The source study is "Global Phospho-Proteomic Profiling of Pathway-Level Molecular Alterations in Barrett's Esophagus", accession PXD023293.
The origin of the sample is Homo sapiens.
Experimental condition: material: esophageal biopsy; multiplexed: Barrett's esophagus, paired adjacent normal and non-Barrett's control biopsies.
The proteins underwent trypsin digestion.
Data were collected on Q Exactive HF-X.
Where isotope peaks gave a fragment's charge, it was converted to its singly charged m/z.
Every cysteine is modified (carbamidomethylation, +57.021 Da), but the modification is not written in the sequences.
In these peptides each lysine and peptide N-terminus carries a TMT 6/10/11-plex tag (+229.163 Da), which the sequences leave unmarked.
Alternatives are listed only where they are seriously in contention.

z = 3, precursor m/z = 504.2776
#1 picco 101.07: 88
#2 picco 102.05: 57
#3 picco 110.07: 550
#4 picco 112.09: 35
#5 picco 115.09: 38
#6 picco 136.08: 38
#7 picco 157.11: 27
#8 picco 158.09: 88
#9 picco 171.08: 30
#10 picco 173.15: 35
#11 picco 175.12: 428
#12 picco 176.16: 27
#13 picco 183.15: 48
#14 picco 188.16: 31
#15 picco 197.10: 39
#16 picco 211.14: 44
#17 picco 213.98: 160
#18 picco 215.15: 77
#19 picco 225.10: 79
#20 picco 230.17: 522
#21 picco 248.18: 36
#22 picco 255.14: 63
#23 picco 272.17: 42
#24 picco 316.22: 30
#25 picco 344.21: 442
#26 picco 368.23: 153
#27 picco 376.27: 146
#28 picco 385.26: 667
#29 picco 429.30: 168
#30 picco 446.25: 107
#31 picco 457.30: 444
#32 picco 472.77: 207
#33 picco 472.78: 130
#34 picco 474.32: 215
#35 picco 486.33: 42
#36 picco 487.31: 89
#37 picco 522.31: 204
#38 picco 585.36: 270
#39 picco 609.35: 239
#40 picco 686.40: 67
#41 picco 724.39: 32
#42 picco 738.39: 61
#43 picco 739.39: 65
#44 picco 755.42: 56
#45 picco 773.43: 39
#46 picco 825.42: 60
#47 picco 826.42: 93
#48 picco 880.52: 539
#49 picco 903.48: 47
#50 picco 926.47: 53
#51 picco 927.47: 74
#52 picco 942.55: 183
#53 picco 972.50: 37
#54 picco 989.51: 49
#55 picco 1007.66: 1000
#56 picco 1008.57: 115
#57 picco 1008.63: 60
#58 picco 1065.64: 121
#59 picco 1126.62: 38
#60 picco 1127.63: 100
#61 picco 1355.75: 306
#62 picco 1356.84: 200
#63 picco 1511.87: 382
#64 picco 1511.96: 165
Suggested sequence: NIQTSESHPLR
Confidence: almost certain, 98%
Modified residues: only the fixed ones; Precursor mass error: +0.5 ppm; Share of listed intensity explained: 50%; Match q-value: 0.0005; From protein: Receptor-type tyrosine-protein phosphatase eta (PTPRJ, Q12913); Position in protein: 1186-1196; Species: Homo sapiens; Order not fixed by the main ion series: P9-L10
Peaks accounted for: 175.12 -> y1; 385.26 -> y3; 522.31 -> y4; 609.35 -> y5; 738.39 -> y6; 825.42 -> y7; 926.47 -> y8; 344.21 -> b1; 457.30 -> b2; 585.36 -> b3; 686.40 -> b4; 773.43 -> b5; 989.51 -> b7; 157.11 -> y1-H2O; 158.09 -> y1-NH3; 368.23 -> y3-NH3; 755.42 -> b5-H2O; 316.22 -> a1; 429.30 -> a2; 183.15 -> internal-PL-CO; 197.10 -> internal-SH-CO; 211.14 -> internal-PL; 225.10 -> internal-SH; 101.07 -> imm Q; 102.05 -> imm E; 110.07 -> imm H; 112.09 -> imm R-NH3; 230.17 -> intact tag